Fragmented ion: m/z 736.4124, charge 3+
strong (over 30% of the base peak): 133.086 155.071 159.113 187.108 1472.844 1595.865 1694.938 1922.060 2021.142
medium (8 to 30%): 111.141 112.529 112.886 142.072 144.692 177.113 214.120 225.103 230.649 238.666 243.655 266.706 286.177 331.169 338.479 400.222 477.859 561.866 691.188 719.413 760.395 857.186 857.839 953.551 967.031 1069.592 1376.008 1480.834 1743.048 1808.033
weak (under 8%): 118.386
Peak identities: 159.11 is a2; 187.11 is b2; 214.12 is VN internal; 286.18 is b3; 400.22 is b4; 760.40 is y6; 1480.83 is y10; 1595.87 is y11; 1694.94 is y12; 1808.03 is y13; 1922.06 is y14; 2021.14 is y15
Potential peptides:
#1 SVVNLVDSIYK[TMT6plex]EQLNTR	0.90
Cleavages seen: 7 of 16; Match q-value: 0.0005; Protein's organism: Mus musculus; Measured neutral mass: 2206.215 Da; Stretches of unproven order: S1-V2, S8-K11, E12-R17

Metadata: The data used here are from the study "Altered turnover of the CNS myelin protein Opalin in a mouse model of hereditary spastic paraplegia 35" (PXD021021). The sample derives from Mus musculus. Sample details: material: brain myelin; mixed conditions: wild type and FA2H knockout at 6, 13 and 17 months. The digesting enzyme was trypsin. The experiment used LTQ Orbitrap Velos as its mass spectrometer. Fragment peaks have been charge-reduced to 1+ wherever their charge could be determined.